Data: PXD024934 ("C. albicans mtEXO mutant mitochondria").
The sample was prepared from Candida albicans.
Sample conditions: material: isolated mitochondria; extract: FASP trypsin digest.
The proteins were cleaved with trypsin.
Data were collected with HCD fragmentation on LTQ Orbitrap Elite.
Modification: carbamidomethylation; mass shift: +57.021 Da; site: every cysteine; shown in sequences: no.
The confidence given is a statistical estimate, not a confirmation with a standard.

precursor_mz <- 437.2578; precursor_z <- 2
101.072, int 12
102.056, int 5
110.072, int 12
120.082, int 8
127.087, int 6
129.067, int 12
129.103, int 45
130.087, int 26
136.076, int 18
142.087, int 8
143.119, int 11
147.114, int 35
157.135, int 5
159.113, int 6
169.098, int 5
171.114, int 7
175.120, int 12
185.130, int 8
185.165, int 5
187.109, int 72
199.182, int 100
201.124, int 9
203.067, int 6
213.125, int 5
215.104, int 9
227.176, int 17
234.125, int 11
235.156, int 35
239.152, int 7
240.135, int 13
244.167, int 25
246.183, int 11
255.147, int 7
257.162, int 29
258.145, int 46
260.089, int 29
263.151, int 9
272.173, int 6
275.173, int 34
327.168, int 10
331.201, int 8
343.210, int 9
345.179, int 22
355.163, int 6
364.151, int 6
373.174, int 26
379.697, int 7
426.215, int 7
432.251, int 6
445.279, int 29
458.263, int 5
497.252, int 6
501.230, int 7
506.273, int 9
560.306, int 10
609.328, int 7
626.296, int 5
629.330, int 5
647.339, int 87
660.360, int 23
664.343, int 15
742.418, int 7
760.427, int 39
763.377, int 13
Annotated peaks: 147.114 -> y(1) +K; 275.173 -> y(2) +Q; 445.279 -> y(4) +GI; 560.306 -> y(5) +D; 647.339 -> y(6) +S; 760.427 -> y(7) +L; 227.176 -> b(2) +IL; 129.103 -> y(1)-H2O; 130.087 -> y(1)-NH3; 257.162 -> y(2)-H2O; 258.145 -> y(2)-NH3; 629.330 -> y(6)-H2O; 742.418 -> y(7)-H2O; 199.182 -> a(2); 260.089 -> SDG internal; 373.174 -> LSDG internal; 101.072 -> imm. Q
Candidate: ILSDGIQK
Probability correct: 0.99
Runners-up: none
PTMs: none
Chemical formula: C38H68N10O13
Calculated monoisotopic mass: 872.4967 Da
Mass error: +4.9 ppm
Matched intensity: 52%
Cleavages seen: 6 of 7
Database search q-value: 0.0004
From protein: Asr2p (ASR2, A0A1D8PTU7)
Protein's organism: Candida albicans
Order not shown by the fragments: G5-I6